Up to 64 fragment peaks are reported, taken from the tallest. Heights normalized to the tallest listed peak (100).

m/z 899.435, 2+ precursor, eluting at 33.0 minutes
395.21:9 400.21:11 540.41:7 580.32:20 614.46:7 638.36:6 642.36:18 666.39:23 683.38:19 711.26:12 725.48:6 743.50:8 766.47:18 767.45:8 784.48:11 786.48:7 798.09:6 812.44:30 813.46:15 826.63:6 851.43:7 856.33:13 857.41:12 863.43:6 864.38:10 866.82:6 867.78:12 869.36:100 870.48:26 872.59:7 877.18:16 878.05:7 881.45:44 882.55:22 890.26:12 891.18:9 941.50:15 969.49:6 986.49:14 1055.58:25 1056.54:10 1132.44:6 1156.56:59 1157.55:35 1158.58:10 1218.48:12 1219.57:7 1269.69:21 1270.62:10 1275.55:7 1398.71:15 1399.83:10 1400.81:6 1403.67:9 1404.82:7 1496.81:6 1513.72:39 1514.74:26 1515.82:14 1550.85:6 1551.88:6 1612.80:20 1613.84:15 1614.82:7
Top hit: [+57.0215]-KVDEITNETMGQFTK (confidence 80%); else K[+57.0215]VDEITNETMGQFTK (confidence 10%)
From protein: Nucleoid-associated protein YaaK (yaaK, P24281) | Protein's organism: Bacillus subtilis | Measured neutral mass: 1796.855 Da
Fragment matches (top candidate): 395.21 = y3; 400.21 = b3; 580.32 = y5; 614.46 = a5; 638.36 = b11(2+); 642.36 = b5; 711.26 = y6; 725.48 = b6-H2O; 743.50 = b6; 798.09 = y14-H2O(2+); 812.44 = y7; 813.46 = y7 13C; 941.50 = y8; 969.49 = b8-NH3; 986.49 = b8; 1055.58 = y9; 1056.54 = y9 13C; 1156.56 = y10; 1157.55 = y10 13C; 1218.48 = b10; 1219.57 = b10 13C; 1269.69 = y11; 1270.62 = y11 13C; 1275.55 = b11; 1398.71 = y12; 1399.83 = y12 13C; 1403.67 = b12; 1404.82 = b12 13C; 1496.81 = y13-NH3; 1513.72 = y13; 1514.74 = y13 13C; 1550.85 = b13; 1551.88 = b13 13C; 1612.80 = y14; 1613.84 = y14 13C

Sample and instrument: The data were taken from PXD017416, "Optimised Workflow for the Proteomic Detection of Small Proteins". Species: Bacillus subtilis subsp. subtilis str. 168. Sample conditions: strain: 168 trp+; material: cells (intracellular proteins); extract: Lys-C digest; method: LTQ Orbitrap Elite, CID. Fragmentation technique: CID. Fragment m/z values are accurate only to about 0.5.